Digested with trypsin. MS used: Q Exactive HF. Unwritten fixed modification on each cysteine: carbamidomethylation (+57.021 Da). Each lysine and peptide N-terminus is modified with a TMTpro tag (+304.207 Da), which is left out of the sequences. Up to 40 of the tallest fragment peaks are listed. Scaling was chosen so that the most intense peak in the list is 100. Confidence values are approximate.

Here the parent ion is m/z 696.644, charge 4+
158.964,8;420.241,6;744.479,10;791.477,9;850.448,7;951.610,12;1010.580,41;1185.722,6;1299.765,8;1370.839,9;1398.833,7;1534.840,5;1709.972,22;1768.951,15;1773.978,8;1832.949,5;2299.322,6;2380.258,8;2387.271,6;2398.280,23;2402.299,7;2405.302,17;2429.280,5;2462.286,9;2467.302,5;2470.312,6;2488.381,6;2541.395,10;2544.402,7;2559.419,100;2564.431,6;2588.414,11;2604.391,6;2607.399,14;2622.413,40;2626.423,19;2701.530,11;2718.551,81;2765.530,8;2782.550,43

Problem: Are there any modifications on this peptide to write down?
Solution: Yes, it has oxidation on M8.

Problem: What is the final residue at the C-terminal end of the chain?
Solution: It is lysine (K).

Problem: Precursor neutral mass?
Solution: Neutral mass = 4 × (m/z − 1.00728) = 2782.547 Da.

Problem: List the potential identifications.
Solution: DVKPHNVM[+15.9949]IDHEHRK (prob. 0.99)

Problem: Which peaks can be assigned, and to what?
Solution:
mz,ion
1010.580,y5
1709.972,b10-CH4SO
1768.951,y12-CH4SO
951.610,b3
744.479,y3
1370.839,a7
1299.765,b6
1773.978,b10
1398.833,b7
1185.722,b5
420.241,b1
1832.949,y12
1534.840,y10-CH4SO

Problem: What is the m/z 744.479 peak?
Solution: The ion at m/z 744.479 is y3, corresponding to the last 3 residues (HRK), charge 1+.

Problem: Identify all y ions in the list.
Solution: y3, y5 and y12.

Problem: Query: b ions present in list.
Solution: b1, b3, b5, b6, b7 and b10.